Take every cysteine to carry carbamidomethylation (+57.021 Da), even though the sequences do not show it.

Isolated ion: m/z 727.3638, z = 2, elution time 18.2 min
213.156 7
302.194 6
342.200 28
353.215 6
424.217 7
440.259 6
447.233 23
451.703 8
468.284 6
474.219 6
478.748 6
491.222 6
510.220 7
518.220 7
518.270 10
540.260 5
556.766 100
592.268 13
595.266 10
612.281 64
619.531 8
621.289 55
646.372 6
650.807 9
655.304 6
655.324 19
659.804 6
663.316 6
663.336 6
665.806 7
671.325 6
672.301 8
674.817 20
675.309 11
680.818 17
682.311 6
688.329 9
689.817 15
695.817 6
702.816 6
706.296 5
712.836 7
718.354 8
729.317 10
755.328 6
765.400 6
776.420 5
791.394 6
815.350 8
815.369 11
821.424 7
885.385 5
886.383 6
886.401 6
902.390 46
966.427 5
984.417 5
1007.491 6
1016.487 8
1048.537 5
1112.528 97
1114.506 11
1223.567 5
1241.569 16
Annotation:
- 447.233: y3
- 518.270: y4
- 655.324: y5
- 815.369: y6
- 902.390: y7
- 451.703: y7^2
- 1112.528: y9
- 556.766: y9^2
- 1241.569: y10
- 621.289: y10^2
- 213.156: b2
- 342.200: b3
- 1007.491: b9
- 1223.567: y10-H2O
- 612.281: y10-H2O^2
- 718.354: precursor-H2O^2
- 595.266: int PISCH
Possible sequences:
#1 LVEPISCHAWNK, confident, 99%
Modifications: only the fixed ones | Molecular formula: C65H100N18O18S | Mass error: -3.7 ppm | Cleavages seen: 7 of 11 | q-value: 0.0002 | Neutral mass: 1452.713 Da | Specificity: one end was not made by the enzyme | Residues the ladder does not order: L1-V2, P4-I5, W10-K12

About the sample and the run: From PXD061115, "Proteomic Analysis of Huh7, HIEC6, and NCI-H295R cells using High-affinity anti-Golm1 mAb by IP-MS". In terms of species, the sample is from Homo sapiens. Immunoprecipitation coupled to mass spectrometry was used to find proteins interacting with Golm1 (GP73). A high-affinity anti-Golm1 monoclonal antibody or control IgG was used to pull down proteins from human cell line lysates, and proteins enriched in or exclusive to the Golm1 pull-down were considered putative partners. Conditions of this sample: strain: NCI-H295R; treatment: control IgG pull-down; extract: immunoprecipitation. The peptides result from digestion with trypsin. The mass spectrometer was Bruker Daltonics timsTOF series.